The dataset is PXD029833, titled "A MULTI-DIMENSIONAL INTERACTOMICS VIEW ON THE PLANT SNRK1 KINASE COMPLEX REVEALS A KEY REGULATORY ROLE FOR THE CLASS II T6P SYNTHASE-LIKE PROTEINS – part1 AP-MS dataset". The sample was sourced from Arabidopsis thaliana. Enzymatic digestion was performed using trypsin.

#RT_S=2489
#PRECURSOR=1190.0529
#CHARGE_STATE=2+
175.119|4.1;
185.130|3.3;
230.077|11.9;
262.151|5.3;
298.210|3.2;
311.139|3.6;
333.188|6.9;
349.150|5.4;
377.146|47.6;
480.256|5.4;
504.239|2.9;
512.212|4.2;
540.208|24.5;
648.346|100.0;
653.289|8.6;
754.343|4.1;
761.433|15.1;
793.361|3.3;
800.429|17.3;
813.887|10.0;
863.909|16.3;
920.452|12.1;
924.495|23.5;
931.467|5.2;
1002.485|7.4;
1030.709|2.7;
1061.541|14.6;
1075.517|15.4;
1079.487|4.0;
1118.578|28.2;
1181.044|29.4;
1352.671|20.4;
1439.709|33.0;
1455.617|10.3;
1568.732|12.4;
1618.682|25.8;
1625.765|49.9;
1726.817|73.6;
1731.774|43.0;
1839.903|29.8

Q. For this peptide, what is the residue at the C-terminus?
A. Arginine [R].

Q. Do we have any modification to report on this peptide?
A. No, there is none to report.

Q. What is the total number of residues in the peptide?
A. It has 21 residues.

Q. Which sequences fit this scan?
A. NDFYITGESYAGHYIPAFASR (almost certain, 99%)

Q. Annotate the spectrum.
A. 175.119: y1, 262.151: y2, 333.188: y3, 480.256: y4, 648.346: y6, 761.433: y7, 924.495: y8, 1061.541: y9, 1118.578: y10, 1352.671: y12, 1439.709: y13, 1568.732: y14, 1625.765: y15, 1726.817: y16, 863.909: y16^2+, 1839.903: y17, 920.452: y17^2+, 1075.517: y19^2+, 230.077: b2, 377.146: b3, 540.208: b4, 653.289: b5, 754.343: b6, 1455.617: b13, 1618.682: b14, 1731.774: b15, 793.361: b7-H2O, 349.150: a3, 512.212: a4, 1181.044: precursor-H2O^2+, 311.139: int FY

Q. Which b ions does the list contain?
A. b2, b3, b4, b5, b6, b13, b14 and b15.

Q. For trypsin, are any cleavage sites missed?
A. It has none.

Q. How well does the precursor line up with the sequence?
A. Computed m/z 1190.0557, giving -2.3 ppm error.

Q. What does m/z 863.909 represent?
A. Ion: y16^2+. m/z: 863.909. Corresponds to the last 16 residues (TGESYAGHYIPAFASR), charge 2+.